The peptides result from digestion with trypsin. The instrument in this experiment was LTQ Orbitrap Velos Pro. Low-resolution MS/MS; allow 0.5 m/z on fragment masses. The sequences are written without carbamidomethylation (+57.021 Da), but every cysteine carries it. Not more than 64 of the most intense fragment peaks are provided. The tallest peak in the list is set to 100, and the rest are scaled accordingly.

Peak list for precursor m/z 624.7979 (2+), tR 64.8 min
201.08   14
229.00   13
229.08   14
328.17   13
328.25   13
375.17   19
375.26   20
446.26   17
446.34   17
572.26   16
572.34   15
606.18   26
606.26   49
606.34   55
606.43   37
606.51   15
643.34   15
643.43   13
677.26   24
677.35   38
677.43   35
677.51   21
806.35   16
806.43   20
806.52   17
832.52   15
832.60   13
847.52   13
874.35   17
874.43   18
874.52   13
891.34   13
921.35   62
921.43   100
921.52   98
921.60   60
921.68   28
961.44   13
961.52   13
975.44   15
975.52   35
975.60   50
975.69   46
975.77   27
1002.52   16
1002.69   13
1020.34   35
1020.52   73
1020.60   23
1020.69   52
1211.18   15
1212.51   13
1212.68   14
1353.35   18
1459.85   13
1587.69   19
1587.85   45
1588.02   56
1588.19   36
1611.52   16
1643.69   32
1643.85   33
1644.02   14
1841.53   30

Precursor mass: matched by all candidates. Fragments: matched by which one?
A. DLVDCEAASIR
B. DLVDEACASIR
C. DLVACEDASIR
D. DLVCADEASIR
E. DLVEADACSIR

Candidate B: DLVDEACASIR.

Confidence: confident
Annotation: 201.08 = a2+, 229.08 = b2+, 328.25 = b3+, 375.26 = y3+, 446.26 = y4+, 572.26 = b5+, 606.34 = y5+, 643.34 = b6+, 677.35 = y6+, 806.43 = y7+, 874.43 = b8+, 921.43 = y8+, 961.52 = b9+, 1002.52 = y9-H2O+, 1020.52 = y9+